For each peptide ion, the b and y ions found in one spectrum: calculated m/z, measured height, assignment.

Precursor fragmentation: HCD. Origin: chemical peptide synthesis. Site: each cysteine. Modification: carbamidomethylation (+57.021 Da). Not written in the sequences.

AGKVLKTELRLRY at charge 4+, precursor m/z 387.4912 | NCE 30
129.066 5 b2
182.081 2 y1
257.161 7 b3
299.208 4 b6 2+
317.519 2 y7 3+
338.182 2 y2
356.229 26 b4
360.729 49 y5 2+
425.251 22 y6 2+
430.935 7 y10 3+
451.266 5 y3
469.313 7 b5
473.633 14 y11 3+
475.775 95 y7 2+
492.640 74 y12 3+
539.822 71 y8 2+
596.364 100 y9 2+
645.898 98 y10 2+

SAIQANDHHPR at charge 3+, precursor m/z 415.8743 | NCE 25
159.076 34 b2
272.160 5 b3
272.172 25 y2
273.648 12 y4 2+
331.162 4 y5 2+
388.183 6 y6 2+
409.231 15 y3
423.702 65 y7 2+
487.726 65 b9 2+
544.273 100 y9 2+
546.290 11 y4
579.792 11 y10 2+
661.316 3 y5
775.359 4 y6
846.397 10 y7

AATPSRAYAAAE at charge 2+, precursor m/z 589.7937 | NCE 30
143.081 41 b2
148.060 100 y1
219.098 94 y2
244.129 33 b3
290.135 12 y3
409.711 8 b8 2+
445.230 25 b9 2+
468.233 31 y9 2+
480.749 12 b10 2+
818.416 29 b8
889.453 51 b9
935.458 92 y9
960.490 93 b10
1031.527 40 b11
1036.506 10 y10

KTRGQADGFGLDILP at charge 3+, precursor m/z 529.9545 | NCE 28
116.071 60 y1
229.155 7 y2
481.246 2 b9 2+
509.757 6 b10 2+
566.299 9 b11 2+
623.812 100 b12 2+
680.354 60 b13 2+
736.896 22 b14 2+
757.395 3 b7
814.417 1 b8
831.461 7 y8
961.485 2 b9
1131.591 1 b11
1246.617 4 b12
1359.702 1 b13

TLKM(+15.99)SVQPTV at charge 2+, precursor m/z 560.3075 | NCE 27
118.086 2 y1
215.139 9 b2
219.134 10 y2
316.187 100 y3
343.234 2 b3
402.718 9 b7 2+
444.245 11 y4
451.244 5 b8 2+
490.269 4 b4
501.768 14 b9 2+
577.301 2 b5
676.370 15 b6
804.428 74 b7
905.476 18 y8
1002.529 1 b9

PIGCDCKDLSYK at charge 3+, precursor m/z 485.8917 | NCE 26
147.113 11 y1
211.144 11 b2
268.166 2 b3
310.176 7 y2
377.211 2 y6 2+
397.208 6 y3
428.196 2 b4
457.226 51 y7 2+
473.691 7 b8 2+
510.292 11 y4
514.740 2 y8 2+
530.234 1 b9 2+
543.223 22 b5
573.750 2 b10 2+
594.755 6 y9 2+
623.266 100 y10 2+
625.319 12 y5
679.808 48 y11 2+
703.254 1 b6
753.414 3 y6
913.445 2 y7
1028.472 3 y8

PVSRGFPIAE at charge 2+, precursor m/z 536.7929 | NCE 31
148.060 30 y1
197.128 4 b2
219.098 46 y2
322.679 18 b6 2+
371.206 100 b7 2+
427.748 22 b8 2+
429.234 9 y4
440.262 2 b4
463.266 12 b9 2+
497.283 1 b5
644.352 30 b6
741.404 2 b7
854.488 37 b8
876.457 10 y8
925.525 12 b9
975.526 3 y9

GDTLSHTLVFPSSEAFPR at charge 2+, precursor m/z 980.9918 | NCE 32
173.056 2 b2
175.119 6 y1
272.172 16 y2
274.103 21 b3
387.187 4 b4
419.240 5 y3
474.219 5 b5
490.277 19 y4
611.278 18 b6
706.352 3 y6
712.326 34 b7
744.386 14 y13 2+
787.902 3 y14 2+
793.384 7 y7
825.410 24 b8
844.444 2 y15 2+
890.437 97 y8
894.968 5 y16 2+
924.479 30 b9
1037.505 100 y9
1071.547 14 b10
1136.573 58 y10
1249.658 55 y11
1350.705 57 y12
1487.764 12 y13
1574.796 13 y14
1689.812 2 b16

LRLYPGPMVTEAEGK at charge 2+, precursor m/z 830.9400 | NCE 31
147.113 27 y1
204.134 100 y2
270.192 10 b2
333.177 30 y3
383.277 7 b3
399.237 13 b7 2+
404.214 41 y4
464.757 7 b8 2+
514.292 14 b9 2+
533.257 15 y5
546.340 56 b4
558.274 4 y11 2+
564.815 14 b10 2+
629.337 7 b11 2+
634.304 30 y6
639.805 3 y12 2+
664.855 8 b12 2+
700.414 17 b6
729.376 3 b13 2+
733.373 10 y7
774.398 7 y14 2+
928.507 30 b8
961.466 7 y9
1018.487 6 y10
1027.576 41 b9
1115.540 46 y11
1128.623 17 b10
1257.666 52 b11
1278.604 7 y12
1328.703 30 b12
1391.688 4 y13
1457.746 68 b13
1514.767 20 b14

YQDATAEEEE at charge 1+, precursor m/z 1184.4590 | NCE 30
148.060 11 y1
277.103 18 y2
292.129 70 b2
407.156 100 b3
478.193 34 b4
579.241 20 b5
650.278 26 b6
779.321 17 b7

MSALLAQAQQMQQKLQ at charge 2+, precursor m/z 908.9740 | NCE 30
147.076 32 y1
219.080 14 b2
260.160 30 y2
290.117 100 b3
388.255 64 y3
403.201 73 b4
516.314 36 y4
587.322 14 b6
644.373 20 y5
715.381 9 b7
775.413 26 y6
786.418 15 b8
903.472 14 y7
1031.530 17 y8
1042.535 16 b10
1102.567 39 y9
1173.575 6 b11
1230.626 28 y10
1301.663 56 y11
1414.747 22 y12
1429.693 3 b13